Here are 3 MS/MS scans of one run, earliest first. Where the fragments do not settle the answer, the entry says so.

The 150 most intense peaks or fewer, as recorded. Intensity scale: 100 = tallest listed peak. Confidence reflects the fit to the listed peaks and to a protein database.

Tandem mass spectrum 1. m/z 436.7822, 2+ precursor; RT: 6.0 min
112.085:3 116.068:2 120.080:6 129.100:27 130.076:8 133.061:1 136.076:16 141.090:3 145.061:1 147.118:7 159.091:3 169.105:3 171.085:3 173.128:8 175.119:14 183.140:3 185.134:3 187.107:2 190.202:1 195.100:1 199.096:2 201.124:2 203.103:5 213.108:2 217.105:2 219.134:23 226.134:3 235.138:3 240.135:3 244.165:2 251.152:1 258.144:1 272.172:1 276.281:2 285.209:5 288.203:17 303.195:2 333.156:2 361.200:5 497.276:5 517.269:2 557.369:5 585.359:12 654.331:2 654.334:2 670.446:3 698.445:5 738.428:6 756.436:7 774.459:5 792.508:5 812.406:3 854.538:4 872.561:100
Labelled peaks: -
Call: unidentified

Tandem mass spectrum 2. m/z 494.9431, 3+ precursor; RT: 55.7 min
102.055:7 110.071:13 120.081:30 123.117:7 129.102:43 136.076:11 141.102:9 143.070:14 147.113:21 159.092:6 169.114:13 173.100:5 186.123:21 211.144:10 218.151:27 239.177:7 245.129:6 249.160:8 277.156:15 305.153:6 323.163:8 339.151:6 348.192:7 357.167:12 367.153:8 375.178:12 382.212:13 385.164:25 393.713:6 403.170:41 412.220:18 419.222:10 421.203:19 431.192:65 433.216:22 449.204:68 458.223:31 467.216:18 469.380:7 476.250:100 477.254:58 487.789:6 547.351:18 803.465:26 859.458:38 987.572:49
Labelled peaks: -
Call: no reliable match

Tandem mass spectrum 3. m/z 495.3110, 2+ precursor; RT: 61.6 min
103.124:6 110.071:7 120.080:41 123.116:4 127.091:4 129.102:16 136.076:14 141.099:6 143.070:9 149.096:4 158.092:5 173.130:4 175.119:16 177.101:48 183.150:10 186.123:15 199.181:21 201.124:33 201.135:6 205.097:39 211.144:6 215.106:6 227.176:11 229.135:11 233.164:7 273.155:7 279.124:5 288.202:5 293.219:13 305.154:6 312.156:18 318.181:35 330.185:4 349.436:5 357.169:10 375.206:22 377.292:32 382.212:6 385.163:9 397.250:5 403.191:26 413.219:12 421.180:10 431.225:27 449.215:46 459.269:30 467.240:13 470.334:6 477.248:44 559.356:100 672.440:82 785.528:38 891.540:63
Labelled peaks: 120.080 = imm. F, 158.092 = y1-NH3, 175.119 = y1, 177.101 = a2, 205.097 = b2, 288.202 = y2, 318.181 = b3, 559.356 = y5, 672.440 = y6, 785.528 = y7
Call: GFLLLASLR
Posterior probability: 80%
Alternatives: anything else - 20%

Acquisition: Digestion enzyme: trypsin.